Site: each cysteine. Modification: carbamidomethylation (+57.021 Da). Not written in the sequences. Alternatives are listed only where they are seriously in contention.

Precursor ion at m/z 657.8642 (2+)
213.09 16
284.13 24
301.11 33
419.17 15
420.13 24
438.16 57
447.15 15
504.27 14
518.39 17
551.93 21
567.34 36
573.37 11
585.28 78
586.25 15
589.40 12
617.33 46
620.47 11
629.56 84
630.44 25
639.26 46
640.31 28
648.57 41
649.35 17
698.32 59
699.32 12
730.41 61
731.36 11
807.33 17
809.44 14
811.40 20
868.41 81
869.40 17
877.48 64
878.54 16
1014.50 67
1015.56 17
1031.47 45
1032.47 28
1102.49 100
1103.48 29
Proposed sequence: VIAYGLLFHPNA (confidence 0.99)
Modifications: none
Chemical formula: C64H95N15O15
Calculated monoisotopic mass: 1313.7132 Da
Neutral mass: 1313.714 Da
Cleavage: one end was not made by the enzyme
Ions assigned:
m/z 213.09: b2
m/z 284.13: b3
m/z 301.11: y3
m/z 419.17: a4
m/z 420.13: y4-H2O
m/z 438.16: y4
m/z 447.15: b4
m/z 504.27: b5
m/z 551.93: y10 2+
m/z 585.28: y5
m/z 586.25: y5 iso1
m/z 617.33: b6
m/z 648.57: precursor-H2O 2+
m/z 698.32: y6
m/z 699.32: y6 iso1
m/z 730.41: b7
m/z 731.36: b7 iso1
m/z 811.40: y7
m/z 868.41: y8
m/z 869.40: y8 iso1
m/z 877.48: b8
m/z 878.54: b8 iso1
m/z 1014.50: b9
m/z 1015.56: b9 iso1
m/z 1031.47: y9
m/z 1032.47: y9 iso1
m/z 1102.49: y10
m/z 1103.48: y10 iso1

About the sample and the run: Synthetic tryptic peptide pools, 1 h LC gradient, Orbitrap Fusion Lumos, DDA with HCD, ion trap CID, ETD fragmentation methods. Experimental condition: run type: standard; material: synthetic tryptic peptide pool. The fragmentation method was CID. The fragment scans are low resolution (about ±0.5 m/z). Source: synthetic peptides.